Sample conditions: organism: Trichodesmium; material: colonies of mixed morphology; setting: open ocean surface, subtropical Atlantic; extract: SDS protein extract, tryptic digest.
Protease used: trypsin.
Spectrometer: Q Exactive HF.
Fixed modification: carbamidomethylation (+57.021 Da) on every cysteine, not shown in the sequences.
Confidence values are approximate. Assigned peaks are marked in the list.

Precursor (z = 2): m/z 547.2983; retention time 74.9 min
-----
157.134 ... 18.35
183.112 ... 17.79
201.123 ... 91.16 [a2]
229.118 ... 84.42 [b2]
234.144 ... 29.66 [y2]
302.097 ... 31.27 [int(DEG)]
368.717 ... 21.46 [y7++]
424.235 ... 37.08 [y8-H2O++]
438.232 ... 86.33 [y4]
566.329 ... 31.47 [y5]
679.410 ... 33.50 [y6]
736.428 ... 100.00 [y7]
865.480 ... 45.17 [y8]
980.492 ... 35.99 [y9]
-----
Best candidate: LDEGIKGFSK
Reliability: 0.99
Modifications: none; Formula: C49H80N12O16; Monoisotopic mass: 1092.5815 Da; Mass error: +0.5 ppm; Explained intensity: 95%; Bond coverage: 7 of 9; Precursor neutral mass: 1092.582 Da; Order not shown by the fragments: G7-F8, S9-K10